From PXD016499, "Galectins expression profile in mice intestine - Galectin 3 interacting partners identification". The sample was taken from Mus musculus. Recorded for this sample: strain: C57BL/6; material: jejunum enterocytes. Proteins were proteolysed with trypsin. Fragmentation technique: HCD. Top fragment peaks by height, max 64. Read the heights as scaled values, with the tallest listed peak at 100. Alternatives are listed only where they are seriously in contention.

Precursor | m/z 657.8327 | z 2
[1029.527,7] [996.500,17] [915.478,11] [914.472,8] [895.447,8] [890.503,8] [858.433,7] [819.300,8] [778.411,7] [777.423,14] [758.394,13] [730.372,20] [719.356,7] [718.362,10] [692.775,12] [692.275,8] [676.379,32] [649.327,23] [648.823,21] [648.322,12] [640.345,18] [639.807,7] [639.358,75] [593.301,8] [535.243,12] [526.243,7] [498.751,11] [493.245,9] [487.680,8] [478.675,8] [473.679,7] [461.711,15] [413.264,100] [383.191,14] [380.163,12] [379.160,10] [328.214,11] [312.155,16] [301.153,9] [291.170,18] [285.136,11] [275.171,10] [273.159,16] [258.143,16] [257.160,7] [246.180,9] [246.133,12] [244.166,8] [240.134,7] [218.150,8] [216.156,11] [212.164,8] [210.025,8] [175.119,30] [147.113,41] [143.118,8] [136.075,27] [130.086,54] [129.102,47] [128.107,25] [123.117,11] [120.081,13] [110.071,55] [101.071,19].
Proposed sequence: (+42.01)-LYTHNHNFVK
Conf.: 75%
Neutral mass: 1313.651 Da
Identified fragments:
H immonium	110.071
F immonium	120.081
a(1)	128.107
y(1)-H2O	129.102
y(1)-NH3	130.086
Y immonium	136.075
y(1)	147.113
y(2)	246.180
a(2)	291.170
b(2)-H2O	301.153
b(7)^2	461.711
y(8)^2	498.751
b(8)-H2O^2	526.243
b(8)^2	535.243
prec-H2O^2	648.823
prec-NH3^2	649.327
y(6)	758.394
y(7)	895.447
y(8)	996.500